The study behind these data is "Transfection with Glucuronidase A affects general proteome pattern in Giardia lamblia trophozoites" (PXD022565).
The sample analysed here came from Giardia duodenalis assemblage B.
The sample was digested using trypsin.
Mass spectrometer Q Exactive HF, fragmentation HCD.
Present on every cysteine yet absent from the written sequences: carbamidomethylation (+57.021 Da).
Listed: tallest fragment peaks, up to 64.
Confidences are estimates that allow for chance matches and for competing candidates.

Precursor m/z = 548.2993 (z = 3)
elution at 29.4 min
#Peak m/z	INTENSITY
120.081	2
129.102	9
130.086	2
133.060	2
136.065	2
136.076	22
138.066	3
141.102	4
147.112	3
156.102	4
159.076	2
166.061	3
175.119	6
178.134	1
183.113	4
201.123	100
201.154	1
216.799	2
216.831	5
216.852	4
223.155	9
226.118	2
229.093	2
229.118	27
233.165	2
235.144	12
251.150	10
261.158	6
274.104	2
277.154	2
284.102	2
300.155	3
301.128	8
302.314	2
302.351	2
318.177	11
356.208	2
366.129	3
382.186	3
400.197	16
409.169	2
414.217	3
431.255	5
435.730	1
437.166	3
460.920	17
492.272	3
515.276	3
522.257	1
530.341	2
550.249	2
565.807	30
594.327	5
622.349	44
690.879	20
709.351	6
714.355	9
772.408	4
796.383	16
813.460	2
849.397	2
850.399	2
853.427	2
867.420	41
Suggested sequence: VYHLFIRPGEAANR (high)
Modifications: none | Chemical formula: C75H115N23O19 | Precursor mass error: +1.3 ppm | Explained intensity: 37% | Bonds covered: 8 of 13 | Source protein: Uridine phosphorylase/ UPL-1 (QR46_0968, A0A132NY51) | Protein positions: 22-35 | Order taken from the database: P8-N13
Marked peaks:
mz,ion
120.081,imm F
136.076,imm Y
175.119,y1
235.144,a2
382.186,b3-H2O
400.197,b3
435.730,y8^2
460.920,y12^3
492.272,y9^2
515.276,y13^3
530.341,LFIR internal
565.807,y10^2
622.349,y11^2
690.879,y12^2
714.355,y7
772.408,y13^2
853.427,y8-NH3